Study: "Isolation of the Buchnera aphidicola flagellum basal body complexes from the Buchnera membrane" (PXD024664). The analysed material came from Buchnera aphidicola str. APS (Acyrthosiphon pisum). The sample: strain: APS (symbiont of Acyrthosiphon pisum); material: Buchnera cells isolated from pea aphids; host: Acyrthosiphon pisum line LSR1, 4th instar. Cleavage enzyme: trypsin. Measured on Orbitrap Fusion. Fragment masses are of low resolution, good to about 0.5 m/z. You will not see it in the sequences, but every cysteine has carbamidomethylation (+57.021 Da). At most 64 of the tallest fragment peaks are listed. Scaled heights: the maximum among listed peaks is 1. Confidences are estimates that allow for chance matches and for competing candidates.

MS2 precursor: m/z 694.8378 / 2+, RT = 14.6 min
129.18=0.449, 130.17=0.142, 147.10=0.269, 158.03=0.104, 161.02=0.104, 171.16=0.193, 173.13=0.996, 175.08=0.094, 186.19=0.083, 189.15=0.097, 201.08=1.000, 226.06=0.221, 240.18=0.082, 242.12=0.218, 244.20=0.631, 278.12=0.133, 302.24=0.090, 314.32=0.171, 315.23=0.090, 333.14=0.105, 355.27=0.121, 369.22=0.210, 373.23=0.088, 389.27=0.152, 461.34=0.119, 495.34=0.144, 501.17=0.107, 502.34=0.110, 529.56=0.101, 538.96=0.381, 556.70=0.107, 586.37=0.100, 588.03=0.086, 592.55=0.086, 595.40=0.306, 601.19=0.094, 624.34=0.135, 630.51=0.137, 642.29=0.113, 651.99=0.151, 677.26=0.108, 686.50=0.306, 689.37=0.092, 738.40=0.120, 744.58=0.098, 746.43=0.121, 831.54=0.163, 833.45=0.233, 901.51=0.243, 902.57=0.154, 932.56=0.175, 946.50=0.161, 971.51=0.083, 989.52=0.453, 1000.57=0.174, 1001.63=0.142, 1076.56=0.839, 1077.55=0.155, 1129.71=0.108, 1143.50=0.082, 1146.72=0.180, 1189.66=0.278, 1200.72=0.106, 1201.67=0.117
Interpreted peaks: 129.18: y1-18 | 147.10: y1 | 161.02: a2 | 171.16: b2-18 | 189.15: b2 | 242.12: b3-18 | 333.14: y3 | 389.27: b4 | 461.34: y4 | 624.34: y5 | 738.40: y6 | 901.51: y7 | 902.57: y7 isotope | 1000.57: y8 | 1129.71: y9 | 1200.72: y10
Best candidate: STAEVYNYKGEK 99%
Mods: none
Formula: C61H93N15O22
Calculated mass: 1387.6620 Da
Bonds covered: 9 of 11
From protein: Valine--tRNA ligase (valS, P57447)
Location: 309-320